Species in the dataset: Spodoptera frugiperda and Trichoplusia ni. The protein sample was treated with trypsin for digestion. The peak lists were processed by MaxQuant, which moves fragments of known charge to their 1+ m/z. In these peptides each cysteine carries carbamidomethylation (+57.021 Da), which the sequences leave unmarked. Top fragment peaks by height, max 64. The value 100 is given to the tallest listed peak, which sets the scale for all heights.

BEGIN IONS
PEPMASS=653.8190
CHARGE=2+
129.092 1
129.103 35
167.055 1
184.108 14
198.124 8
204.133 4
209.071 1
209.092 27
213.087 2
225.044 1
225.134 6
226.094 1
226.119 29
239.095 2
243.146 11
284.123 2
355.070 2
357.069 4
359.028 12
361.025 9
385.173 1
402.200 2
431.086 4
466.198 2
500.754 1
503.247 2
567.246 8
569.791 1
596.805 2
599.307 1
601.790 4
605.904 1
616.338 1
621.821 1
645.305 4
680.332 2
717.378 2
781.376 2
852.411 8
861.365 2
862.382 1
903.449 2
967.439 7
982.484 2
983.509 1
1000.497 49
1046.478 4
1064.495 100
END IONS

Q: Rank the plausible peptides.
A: NKPDATLTM[Oxidation]DGK (prob. 0.99)

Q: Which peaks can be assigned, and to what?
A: y2 204.133; y4 466.198; y5 567.246; y6 680.332; y7 781.376; y8 852.411; y9 967.439; y10 1064.495; y11^2 596.805; b2 243.146; y1-H2O 129.103; y4-CH4SO 402.200; y5-CH4SO 503.247; y7-CH4SO 717.378; y9-CH4SO 903.449; y10-CH4SO 1000.497; y10-H2O 1046.478; b2-H2O 225.134; b2-NH3 226.119; p-CH4SO^2 621.821; p-NH3^2 645.305; internal-PD 213.087; internal-PDA 284.123; internal-PDAT 385.173; internal-PDATLT 599.307

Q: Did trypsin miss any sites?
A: Count: 0.